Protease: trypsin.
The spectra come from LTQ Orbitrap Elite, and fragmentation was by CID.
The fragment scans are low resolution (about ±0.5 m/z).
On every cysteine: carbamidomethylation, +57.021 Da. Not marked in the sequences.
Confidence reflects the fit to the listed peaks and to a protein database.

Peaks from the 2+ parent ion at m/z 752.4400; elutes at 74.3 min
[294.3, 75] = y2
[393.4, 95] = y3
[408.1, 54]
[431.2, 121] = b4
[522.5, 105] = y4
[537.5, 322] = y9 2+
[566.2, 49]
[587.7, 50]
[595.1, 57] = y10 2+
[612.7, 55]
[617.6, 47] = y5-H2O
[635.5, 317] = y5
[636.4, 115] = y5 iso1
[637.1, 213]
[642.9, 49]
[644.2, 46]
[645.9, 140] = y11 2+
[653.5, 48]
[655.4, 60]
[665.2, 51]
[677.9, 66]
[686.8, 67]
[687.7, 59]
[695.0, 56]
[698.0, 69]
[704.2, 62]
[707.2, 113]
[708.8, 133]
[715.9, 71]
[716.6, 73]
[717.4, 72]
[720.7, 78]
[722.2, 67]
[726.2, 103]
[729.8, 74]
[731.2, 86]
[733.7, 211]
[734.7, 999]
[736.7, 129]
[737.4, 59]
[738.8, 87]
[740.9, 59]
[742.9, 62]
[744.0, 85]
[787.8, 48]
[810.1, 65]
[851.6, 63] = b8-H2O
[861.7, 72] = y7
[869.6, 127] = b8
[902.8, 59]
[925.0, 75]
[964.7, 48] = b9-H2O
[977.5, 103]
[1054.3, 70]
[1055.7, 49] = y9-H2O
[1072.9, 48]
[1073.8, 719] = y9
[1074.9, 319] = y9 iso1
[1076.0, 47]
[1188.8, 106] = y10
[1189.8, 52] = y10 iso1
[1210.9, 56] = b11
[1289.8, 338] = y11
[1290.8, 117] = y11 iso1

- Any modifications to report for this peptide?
  Yes. Modification list: a heavy SILAC label on R13.

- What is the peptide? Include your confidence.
  LTTDPDLILEVLR(+6.02), probability 99%

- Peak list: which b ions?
  b4, b8 and b11.

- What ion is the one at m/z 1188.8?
  The peak at m/z 1188.8 comes from y10, that is, the last 10 residues (DPDLILEVLR), charge 1+.